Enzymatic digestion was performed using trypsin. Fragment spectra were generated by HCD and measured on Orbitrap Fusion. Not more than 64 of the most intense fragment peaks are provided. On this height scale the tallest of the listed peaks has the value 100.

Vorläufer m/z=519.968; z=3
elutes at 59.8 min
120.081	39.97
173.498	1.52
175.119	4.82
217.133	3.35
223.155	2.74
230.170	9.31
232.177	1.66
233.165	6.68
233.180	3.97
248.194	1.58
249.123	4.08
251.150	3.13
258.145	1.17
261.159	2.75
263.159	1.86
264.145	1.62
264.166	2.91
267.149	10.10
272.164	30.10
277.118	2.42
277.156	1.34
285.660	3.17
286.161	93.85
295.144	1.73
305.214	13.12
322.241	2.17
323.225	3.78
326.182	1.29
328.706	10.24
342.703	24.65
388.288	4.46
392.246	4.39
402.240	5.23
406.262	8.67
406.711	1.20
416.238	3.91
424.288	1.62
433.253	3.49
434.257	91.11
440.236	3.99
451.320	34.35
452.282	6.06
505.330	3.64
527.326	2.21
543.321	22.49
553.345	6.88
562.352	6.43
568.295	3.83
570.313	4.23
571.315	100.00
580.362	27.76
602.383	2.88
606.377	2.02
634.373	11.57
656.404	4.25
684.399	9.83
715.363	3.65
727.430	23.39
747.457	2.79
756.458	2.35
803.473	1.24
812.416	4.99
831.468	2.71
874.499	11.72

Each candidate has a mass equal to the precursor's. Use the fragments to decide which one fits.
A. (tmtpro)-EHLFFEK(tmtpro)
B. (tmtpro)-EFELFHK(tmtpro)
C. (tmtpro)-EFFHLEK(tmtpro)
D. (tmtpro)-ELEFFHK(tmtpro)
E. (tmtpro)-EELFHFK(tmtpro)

A

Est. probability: 0.99
Peak identities: 451.320 is y1; 580.362 is y2; 727.430 is y3; 874.499 is y4; 434.257 is b1; 571.315 is b2; 286.161 is b2^2; 684.399 is b3; 342.703 is b3^2; 831.468 is b4; 416.238 is b4^2; 562.352 is y2-18; 277.156 is b2-18^2; 406.262 is a1; 543.321 is a2; 656.404 is a3; 803.473 is a4; 223.155 is int. HL-28; 233.165 is int. LF-28; 249.123 is int. FE-28; 251.150 is int. HL; 261.159 is int. LF; 267.149 is int. FF-28; 277.118 is int. FE; 295.144 is int. FF; 120.081 is immonium F; 305.214 is whole tag